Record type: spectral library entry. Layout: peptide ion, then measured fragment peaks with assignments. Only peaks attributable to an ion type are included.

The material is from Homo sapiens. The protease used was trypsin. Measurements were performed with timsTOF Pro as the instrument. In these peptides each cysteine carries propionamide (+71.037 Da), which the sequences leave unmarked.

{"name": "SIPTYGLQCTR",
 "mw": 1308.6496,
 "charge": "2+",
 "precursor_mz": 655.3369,
 "x": [433.186, 450.217, 456.227, 546.268, 546.765, 555.276, 561.240, 578.274, 619.306, 660.331, 674.324, 691.355, 731.353, 748.377, 911.437, 1012.486, 1091.529, 1109.538],
 "I": [3, 9, 4, 6, 14, 100, 3, 25, 3, 3, 3, 17, 3, 74, 68, 38, 4, 45],
 "ann": ["y3-NH3", "y3", "y7++", "y9-H2O++", "y9-NH3++", "y9++", "y4-NH3", "y4", "b6", "int PTYGLQ", "y5-NH3", "y5", "y6-NH3", "y6", "y7", "y8", "y9-H2O", "y9"]}
Est. probability: 0.99

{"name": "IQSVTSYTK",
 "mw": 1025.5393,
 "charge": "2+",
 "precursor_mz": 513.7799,
 "x": [225.127, 248.163, 311.172, 411.225, 416.210, 448.229, 498.254, 581.290, 599.302, 698.371, 767.393, 785.402, 895.454, 896.438, 913.459],
 "I": [6, 7, 5, 14, 4, 8, 24, 5, 35, 21, 6, 100, 10, 25, 27],
 "ann": ["b2-NH3", "y2", "b3-H2O", "y3", "int QSVT", "y8-H2O++", "y4", "y5-H2O", "y5", "y6", "y7-H2O", "y7", "y8-H2O", "y8-NH3", "y8"]}
Est. probability: 0.99

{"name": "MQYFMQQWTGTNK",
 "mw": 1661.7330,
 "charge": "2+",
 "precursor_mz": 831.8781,
 "x": [260.109, 419.228, 423.173, 520.274, 547.265, 570.244, 701.278, 702.318, 706.354, 757.852, 817.380, 823.359, 834.407, 945.433, 962.467, 1093.507, 1240.578, 1403.632],
 "I": [49, 30, 79, 71, 32, 48, 14, 13, 95, 24, 28, 17, 65, 17, 85, 100, 58, 76],
 "ann": ["b2", "y4", "b3", "y5", "y9++", "b4", "b5", "y11++", "y6", "y12-NH3++", "y7-NH3", "prec-NH3++", "y7", "y8-NH3", "y8", "y9", "y10", "y11"]}
Est. probability: 0.99

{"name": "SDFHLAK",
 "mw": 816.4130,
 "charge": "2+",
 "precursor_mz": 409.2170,
 "x": [308.183, 331.235, 398.221, 400.164, 400.214, 450.286, 459.202, 468.296, 469.185, 469.258, 487.193, 513.249, 572.283, 582.271, 600.278, 615.365, 671.313, 730.392],
 "I": [6, 30, 47, 100, 9, 7, 32, 70, 9, 13, 60, 28, 23, 16, 34, 37, 11, 34],
 "ann": ["y5++", "y3", "int FHL", "int DFH", "prec-H2O++", "y4-H2O", "a4", "y4", "b4-H2O", "int FHLA", "b4", "int DFHL", "a5", "b5-H2O", "b5", "y5", "b6", "y6"]}
Est. probability: 0.99